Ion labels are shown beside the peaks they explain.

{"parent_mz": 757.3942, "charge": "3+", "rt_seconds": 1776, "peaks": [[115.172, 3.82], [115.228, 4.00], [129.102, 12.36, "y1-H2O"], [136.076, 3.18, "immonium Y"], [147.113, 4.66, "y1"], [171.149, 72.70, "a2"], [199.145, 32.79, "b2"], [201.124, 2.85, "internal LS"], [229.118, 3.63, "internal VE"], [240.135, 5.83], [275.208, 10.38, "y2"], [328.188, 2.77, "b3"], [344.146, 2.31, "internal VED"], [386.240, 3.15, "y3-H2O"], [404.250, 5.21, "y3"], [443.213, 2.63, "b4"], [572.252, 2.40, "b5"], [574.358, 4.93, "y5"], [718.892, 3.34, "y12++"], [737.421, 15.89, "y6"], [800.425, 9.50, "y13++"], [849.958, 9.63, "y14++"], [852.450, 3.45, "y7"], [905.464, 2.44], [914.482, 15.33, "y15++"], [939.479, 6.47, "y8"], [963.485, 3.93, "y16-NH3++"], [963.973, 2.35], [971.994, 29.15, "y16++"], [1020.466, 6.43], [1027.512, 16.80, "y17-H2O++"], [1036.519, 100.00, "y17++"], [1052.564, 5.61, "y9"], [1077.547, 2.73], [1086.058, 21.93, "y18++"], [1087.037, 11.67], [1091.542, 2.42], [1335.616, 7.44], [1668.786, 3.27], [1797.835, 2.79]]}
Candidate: VVEDEVYRLDLSDYGIEKK (99%)
PTMs: none
Precursor error: +5.7 ppm
Explained intensity: 88%
Bonds covered: 15 of 18
Organism: Methanococcus maripaludis
Observed mass: 2269.161 Da
Order not fixed by the main ion series: R8-D10, G15-I16

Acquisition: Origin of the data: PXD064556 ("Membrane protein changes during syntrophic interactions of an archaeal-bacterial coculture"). Species in the dataset: Nitratidesulfovibrio vulgaris str. Hildenborough and Methanococcus maripaludis S2. Protease used: trypsin. Instrument: Orbitrap Exploris 480, HCD.